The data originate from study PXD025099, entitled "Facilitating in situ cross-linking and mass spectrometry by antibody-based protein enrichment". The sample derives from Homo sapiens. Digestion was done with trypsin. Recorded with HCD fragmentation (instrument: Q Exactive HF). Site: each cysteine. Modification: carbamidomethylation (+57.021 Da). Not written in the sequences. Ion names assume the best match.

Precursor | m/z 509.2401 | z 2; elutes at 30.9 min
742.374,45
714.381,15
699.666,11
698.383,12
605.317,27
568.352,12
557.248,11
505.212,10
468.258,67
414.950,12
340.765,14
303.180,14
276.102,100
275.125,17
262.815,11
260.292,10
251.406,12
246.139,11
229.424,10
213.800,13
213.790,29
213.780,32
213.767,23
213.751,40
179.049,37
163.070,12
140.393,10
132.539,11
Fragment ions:
m/z 179.049: y1 +C
m/z 276.102: y2 +P
m/z 468.258: b4
m/z 605.317: b5 +H
m/z 742.374: b6 +H
m/z 714.381: a6
m/z 275.125: int HH
Peptide call: RVPDHHPC 0.99
Modifications: only the fixed ones
Molecular formula: C42H64N16O12S
Calculated monoisotopic mass: 1016.4610 Da
Error: +4.5 ppm
Explained intensity: 49%
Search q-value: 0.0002
Protein: T-complex protein 1 subunit beta (CCT2, P78371)
Protein's organism: Homo sapiens
Precursor neutral mass: 1016.466 Da